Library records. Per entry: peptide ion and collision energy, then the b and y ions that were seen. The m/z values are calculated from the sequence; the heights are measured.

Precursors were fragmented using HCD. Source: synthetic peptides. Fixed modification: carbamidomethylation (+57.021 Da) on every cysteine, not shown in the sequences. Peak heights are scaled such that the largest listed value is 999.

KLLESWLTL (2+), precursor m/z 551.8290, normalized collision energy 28
132.102	388	y1+
233.150	999	y2+
242.186	32	b2+
346.234	42	y3+
355.270	79	b3+
379.216	50	b6++
435.758	26	b7++
484.313	99	b4+
486.282	219	b8++
532.313	9	y4+
571.345	65	b5+
619.345	4	y5+
748.388	5	y6+
757.424	515	b6+
861.472	4	y7+
870.508	928	b7+
971.556	377	b8+

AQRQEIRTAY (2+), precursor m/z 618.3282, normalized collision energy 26
182.081	190	y1+
200.103	98	b2+
253.118	94	y2+
356.204	137	b3+
441.749	296	b7++
484.263	109	b4+
492.273	88	b8++
510.267	329	y4+
518.780	69	y8++
527.791	304	b9++
613.305	988	b5+
623.351	999	y5+
726.389	130	b6+
752.394	67	y6+
880.452	251	y7+

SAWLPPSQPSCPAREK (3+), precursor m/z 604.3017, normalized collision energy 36
147.113	79	y1+
159.076	73	b2+
345.156	243	b3+
472.735	29	y8++
600.346	85	y5+
628.806	171	y11++
677.333	999	y12++
760.377	23	y6+
847.409	31	y7+
944.462	369	y8+
1159.552	34	y10+
1256.605	117	y11+

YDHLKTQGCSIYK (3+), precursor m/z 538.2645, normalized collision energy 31
147.113	923	y1+
279.098	278	b2+
310.176	674	y2+
335.665	53	y5++
364.176	43	y6++
379.695	46	b6++
416.156	499	b3+
423.260	57	y3+
428.205	82	y7++
443.725	55	b7++
472.235	81	b8++
510.292	167	y4+
529.241	399	b4+
542.776	371	y9++
552.251	85	b9++
595.767	398	b10++
599.318	661	y10++
652.309	286	b11++
667.848	999	y11++
670.323	197	y5+
725.361	613	y12++
727.344	701	y6+
733.840	72	b12++
855.403	140	y7+
956.451	289	y8+
1084.546	167	y9+
1190.526	56	b10+

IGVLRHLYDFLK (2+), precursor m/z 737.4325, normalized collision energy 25
147.113	283	y1+
260.197	230	y2+
270.181	31	b3+
407.265	706	y3+
476.790	41	b8++
522.292	133	y4+
534.303	438	b9++
539.366	74	b5+
602.846	27	y9++
607.838	999	b10++
652.380	43	y10++
664.380	723	b11++
676.425	49	b6+
680.890	110	y11++
685.356	117	y5+
789.509	157	b7+
798.440	39	y6+
935.499	84	y7+
952.573	129	b8+
1067.600	610	b9+
1091.600	18	y8+
1204.684	18	y9+
1214.668	202	b10+
1327.752	254	b11+

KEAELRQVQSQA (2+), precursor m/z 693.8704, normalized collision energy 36
258.145	173	b2+
305.146	121	y3+
477.772	180	b8++
541.801	229	b9++
585.317	201	b10++
816.432	148	y7+
855.468	189	b7+
929.516	420	y8+
954.537	303	b8+
1058.559	209	y9+
1082.595	538	b9+
1129.596	999	y10+
1169.627	250	b10+
1258.639	687	y11+

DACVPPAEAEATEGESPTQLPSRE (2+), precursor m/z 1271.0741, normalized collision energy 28
187.071	9	b2+
347.102	166	b3+
391.194	5	y3+
446.170	35	b4+
488.246	137	y4+
543.223	14	b5+
601.330	35	y5+
711.313	5	b7+
729.389	6	y6+
840.356	20	b8+
911.393	10	b9+
927.489	44	y8+
999.966	9	y19++
1014.521	47	y9+
1040.435	9	b10+
1048.493	999	y20++
1098.027	22	y21++
1111.472	12	b11+
1200.585	31	y11+
1212.520	5	b12+
1329.628	6	y12+
1430.676	10	y13+
1501.713	6	y14+

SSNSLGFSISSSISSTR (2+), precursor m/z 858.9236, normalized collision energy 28
175.071	12	b2+
175.119	53	y1+
276.167	35	y2+
289.114	59	b3+
363.199	57	y3+
376.146	190	b4+
450.231	182	y4+
489.230	63	b5+
546.252	41	b6+
563.315	54	y5+
650.347	92	y6+
671.354	18	y13++
693.320	68	b7+
737.379	211	y7+
780.352	21	b8+
815.408	15	y16++
824.411	627	y8+
893.436	17	b9+
937.495	262	y9+
1024.527	766	y10+
1171.595	322	y11+
1228.617	999	y12+
1341.701	159	y13+
1428.733	38	y14+

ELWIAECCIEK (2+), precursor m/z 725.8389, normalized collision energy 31
147.113	105	y1+
243.134	165	b2+
276.155	52	y2+
389.239	52	y3+
429.213	215	b3+
542.297	46	b4+
549.270	73	y4+
613.334	14	b5+
709.301	172	y5+
838.343	263	y6+
909.380	999	y7+
1022.465	406	y8+
1208.544	155	y9+

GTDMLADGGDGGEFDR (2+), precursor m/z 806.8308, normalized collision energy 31
159.076	13	b2+
175.119	109	y1+
274.103	327	b3+
290.146	33	y2+
405.144	122	b4+
437.214	53	y3+
518.228	124	b5+
589.265	43	b6+
604.763	11	y12++
623.278	17	y5+
680.300	315	y6+
704.292	12	b7+
795.327	80	y7+
852.348	147	y8+
909.370	629	y9+
1024.397	662	y10+
1095.434	999	y11+
1208.518	280	y12+
1339.558	12	y13+

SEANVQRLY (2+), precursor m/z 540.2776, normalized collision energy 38
182.081	136	y1+
217.082	999	b2+
288.119	151	b3+
295.165	49	y2+
339.700	8	y5++
393.199	8	b7++
402.162	68	b4+
451.266	245	y3+
501.230	32	b5+
579.325	528	y4+
678.393	321	y5+
785.390	48	b7+
792.436	312	y6+
863.473	525	y7+
898.474	7	b8+
992.516	11	y8+